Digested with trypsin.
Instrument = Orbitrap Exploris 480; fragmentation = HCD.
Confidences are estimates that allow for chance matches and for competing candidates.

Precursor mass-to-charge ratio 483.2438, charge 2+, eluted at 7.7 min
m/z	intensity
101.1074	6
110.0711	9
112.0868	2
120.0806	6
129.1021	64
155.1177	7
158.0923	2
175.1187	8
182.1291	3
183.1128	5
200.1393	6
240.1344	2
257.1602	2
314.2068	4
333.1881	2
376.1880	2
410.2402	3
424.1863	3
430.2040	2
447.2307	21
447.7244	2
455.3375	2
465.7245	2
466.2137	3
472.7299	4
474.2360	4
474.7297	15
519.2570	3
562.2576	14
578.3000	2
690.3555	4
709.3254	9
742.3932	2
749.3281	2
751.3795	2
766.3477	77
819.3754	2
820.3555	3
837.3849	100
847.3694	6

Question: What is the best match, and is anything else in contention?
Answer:
- KAGFDNTGR (confident)

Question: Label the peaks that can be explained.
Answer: 837.3849: y8, 766.3477: y7, 447.2307: y4, 474.7297: prec-17^2, 562.2576: y5, 709.3254: y6, 175.1187: y1, 101.1074: a1, 200.1393: b2, 120.0806: imm. F, 183.1128: b2-17, 474.2360: prec-18^2, 182.1291: b2-18, 519.2570: b5, 820.3555: y8-17, 112.0868: imm. R-17, 430.2040: y4-17, 158.0923: y1-17, 240.1344: b3-17, 333.1881: y3, 749.3281: y7-17, 257.1602: b3, 819.3754: y8-18

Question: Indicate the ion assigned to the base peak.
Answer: The peak at m/z 837.3849 is assigned to y8, which represents the last 8 residues (AGFDNTGR), charge 1+.

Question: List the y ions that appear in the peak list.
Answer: y1, y3, y4, y5, y6, y7 and y8.